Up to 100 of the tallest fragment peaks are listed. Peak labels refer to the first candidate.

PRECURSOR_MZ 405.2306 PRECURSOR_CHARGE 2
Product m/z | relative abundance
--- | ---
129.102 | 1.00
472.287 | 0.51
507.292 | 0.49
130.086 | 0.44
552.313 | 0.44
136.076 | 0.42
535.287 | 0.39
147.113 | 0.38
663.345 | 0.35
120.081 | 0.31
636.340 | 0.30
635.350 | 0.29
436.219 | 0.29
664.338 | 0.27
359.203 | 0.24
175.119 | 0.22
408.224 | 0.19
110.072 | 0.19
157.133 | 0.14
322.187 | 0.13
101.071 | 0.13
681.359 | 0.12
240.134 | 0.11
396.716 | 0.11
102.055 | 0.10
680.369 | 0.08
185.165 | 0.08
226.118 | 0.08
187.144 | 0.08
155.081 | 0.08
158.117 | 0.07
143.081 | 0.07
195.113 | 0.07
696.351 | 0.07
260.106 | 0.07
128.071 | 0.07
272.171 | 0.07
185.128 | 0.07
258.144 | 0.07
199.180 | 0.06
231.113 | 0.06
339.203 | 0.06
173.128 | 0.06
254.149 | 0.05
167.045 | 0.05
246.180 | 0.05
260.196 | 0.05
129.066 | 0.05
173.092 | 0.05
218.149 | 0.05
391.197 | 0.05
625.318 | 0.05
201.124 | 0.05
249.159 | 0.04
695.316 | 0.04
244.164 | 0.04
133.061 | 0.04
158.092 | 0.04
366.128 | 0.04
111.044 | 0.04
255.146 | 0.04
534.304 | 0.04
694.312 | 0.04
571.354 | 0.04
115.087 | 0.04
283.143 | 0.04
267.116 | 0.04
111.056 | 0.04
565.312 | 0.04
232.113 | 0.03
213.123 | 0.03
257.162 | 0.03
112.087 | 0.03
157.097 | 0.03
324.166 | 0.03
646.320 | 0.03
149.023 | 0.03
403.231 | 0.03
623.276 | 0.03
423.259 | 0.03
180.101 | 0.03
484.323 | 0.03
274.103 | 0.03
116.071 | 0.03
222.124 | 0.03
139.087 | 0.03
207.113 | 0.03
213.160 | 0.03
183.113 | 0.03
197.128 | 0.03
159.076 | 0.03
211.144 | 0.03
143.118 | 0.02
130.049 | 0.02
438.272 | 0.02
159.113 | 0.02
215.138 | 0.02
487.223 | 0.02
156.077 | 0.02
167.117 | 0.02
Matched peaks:
* 129.102 = y1-H2O
* 130.086 = y1-NH3
* 136.076 = imm(Y)
* 147.113 = y1
* 663.345 = b6
* 635.350 = a6
* 681.359 = y6
* 396.716 = precursor-NH3 2+
* 260.196 = y2
* 391.197 = int NYI
* 255.146 = b3-H2O
* 646.320 = b6-NH3
* 423.259 = y3
Best candidate: KGSNYIK (prob. 90%)
Chemical formula: C36H60N10O11
Calculated mass: 808.4443 Da
Error: +2.9 ppm
Bond coverage: 4 of 6
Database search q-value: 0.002
Source protein: GM02245p1 (CG34317-RA, Q86P94)
Observed mass: 808.447 Da
Order not shown by the fragments: G2-N4

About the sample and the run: Species: Drosophila melanogaster. Peptides were produced with trypsin as the protease. For these measurements the instrument was Q Exactive and fragmentation was done by HCD.